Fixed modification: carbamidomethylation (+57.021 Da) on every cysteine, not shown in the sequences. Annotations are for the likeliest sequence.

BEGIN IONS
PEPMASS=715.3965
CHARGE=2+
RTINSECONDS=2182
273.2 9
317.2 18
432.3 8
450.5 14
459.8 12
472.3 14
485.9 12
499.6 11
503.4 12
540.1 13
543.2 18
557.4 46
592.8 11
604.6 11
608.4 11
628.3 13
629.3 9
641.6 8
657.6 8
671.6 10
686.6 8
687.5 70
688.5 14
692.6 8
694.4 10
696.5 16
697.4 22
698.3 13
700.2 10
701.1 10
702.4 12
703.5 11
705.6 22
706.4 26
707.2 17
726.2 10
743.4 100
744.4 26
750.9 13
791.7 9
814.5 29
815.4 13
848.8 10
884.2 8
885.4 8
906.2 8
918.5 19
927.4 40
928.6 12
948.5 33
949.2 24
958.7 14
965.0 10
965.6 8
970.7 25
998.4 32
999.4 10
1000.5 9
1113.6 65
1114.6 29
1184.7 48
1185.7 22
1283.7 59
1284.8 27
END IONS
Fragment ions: y3 +AVK 317.2 | y4 +D 432.3 | y5 +A 503.4 | y7 +AL 687.5 | y10 +GVD 958.7 | y11 +R 1114.6 | b4 472.3 | b6 +GV 628.3 | b7 +D 743.4 | b8 +A 814.5 | b9 +L 927.4 | b11 +AD 1113.6 | b11(2+) 557.4 | b12 +A 1184.7 | b13 +V 1283.7 | precursor-18(2+) 706.4 | y7 13C 688.5 | b7 13C 744.4 | b8 13C 815.4 | b9 13C 928.6 | b12 13C 1185.7 | b13 13C 1284.8
Top hit: AMLRGVDALADAVK 0.99
Error: +1.8 ppm
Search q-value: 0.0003
Protein: Chaperonin GroEL (groEL, P28598)
Residues: 14-27
Organism: Bacillus subtilis
Stretches of unproven order: A1-L3, G5-V6

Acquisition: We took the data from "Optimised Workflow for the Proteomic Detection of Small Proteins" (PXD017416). The sample comes from Bacillus subtilis subsp. subtilis str. 168. For digestion, trypsin was used. Dissociation method: CID. Fragments were measured at unit resolution, so match them within 0.5 m/z.